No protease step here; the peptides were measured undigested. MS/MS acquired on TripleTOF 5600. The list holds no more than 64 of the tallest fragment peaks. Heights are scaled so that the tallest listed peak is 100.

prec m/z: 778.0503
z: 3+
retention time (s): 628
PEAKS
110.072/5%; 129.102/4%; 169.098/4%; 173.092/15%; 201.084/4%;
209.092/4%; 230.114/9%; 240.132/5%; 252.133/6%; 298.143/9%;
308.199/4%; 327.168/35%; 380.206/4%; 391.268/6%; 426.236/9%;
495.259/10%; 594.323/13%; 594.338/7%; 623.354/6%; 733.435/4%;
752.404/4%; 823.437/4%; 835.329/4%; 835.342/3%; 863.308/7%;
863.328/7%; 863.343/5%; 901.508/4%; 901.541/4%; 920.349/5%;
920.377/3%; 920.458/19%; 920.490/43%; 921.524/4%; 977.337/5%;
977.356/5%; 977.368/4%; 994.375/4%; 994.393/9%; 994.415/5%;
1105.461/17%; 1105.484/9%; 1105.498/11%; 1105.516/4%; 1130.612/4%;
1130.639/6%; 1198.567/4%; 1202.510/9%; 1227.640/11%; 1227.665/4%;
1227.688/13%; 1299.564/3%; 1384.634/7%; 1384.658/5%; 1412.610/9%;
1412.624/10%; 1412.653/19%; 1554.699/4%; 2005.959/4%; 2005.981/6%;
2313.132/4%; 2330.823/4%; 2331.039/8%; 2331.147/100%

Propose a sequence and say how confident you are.
(pyro)-QPAEDSDHGGKPPLPAEKPAPGPG
Estimated confidence: secure, 99%

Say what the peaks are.
110.072  imm(H)
173.092  y(2)
209.092  b(2)
230.114  y(3)
252.133  a(3)
298.143  int. PAE
308.199  int. PPL
327.168  y(4)
380.206  int. HGGK
426.236  int. PAEK
495.259  y(6)
594.323  int. PAEKPA
623.354  y(7)
752.404  y(8)
823.437  y(9)
835.329  a(8)
863.308  b(8)
920.349  b(9)
920.490  y(10)
977.356  b(10)
1105.461  b(11)
1130.612  y(12)
1202.510  b(12)
1227.665  y(13)
1299.564  b(13)
1384.658  a(14)
1412.653  b(14)
2005.959  b(20)

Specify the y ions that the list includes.
y2, y3, y4, y6, y7, y8, y9, y10, y12 and y13.

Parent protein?
Solute carrier family 38 member 10 (SLC38A10, Q9HBR0), residues 641 to 664.